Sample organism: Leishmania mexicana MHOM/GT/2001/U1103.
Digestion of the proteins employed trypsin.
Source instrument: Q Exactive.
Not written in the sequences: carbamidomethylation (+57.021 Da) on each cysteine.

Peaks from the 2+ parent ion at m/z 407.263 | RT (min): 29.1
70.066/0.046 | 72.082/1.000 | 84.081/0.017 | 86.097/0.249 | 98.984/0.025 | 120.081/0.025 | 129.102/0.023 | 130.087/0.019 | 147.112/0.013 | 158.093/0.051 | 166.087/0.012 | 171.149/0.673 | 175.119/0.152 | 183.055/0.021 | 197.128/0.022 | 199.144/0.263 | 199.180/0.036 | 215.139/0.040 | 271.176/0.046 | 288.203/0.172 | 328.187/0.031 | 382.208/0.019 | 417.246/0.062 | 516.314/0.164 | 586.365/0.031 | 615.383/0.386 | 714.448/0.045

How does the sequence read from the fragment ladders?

With a charge of 2+, the precursor at m/z 407.263 amounts to 812.511 Da as a neutral molecule.

The y series is read from the C-terminus and starts from water plus a proton (19.018):
y1 175.119: +156.101 = R
y2 288.203: +113.084 = L/I
y3 417.246: +129.043 = E
y4 516.314: +99.068 = V
y5 615.383: +99.069 = V
y6 714.448: +99.065 = V
What is left from the last y ion to MH+: 99.07 = V

So the match is VVVVELR, and its mass works out to 812.512 Da. The masses do not tell L from I, so that choice is not read from the ladders.

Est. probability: 99%
Peak identities: 175.119 [y1], 288.203 [y2], 417.246 [y3], 516.314 [y4], 615.383 [y5], 714.448 [y6], 199.144 [b2], 158.093 [y1-17], 271.176 [y2-17], 171.149 [a2], 328.187 [int VVE], 72.082 [imm V], 86.097 [imm L/I]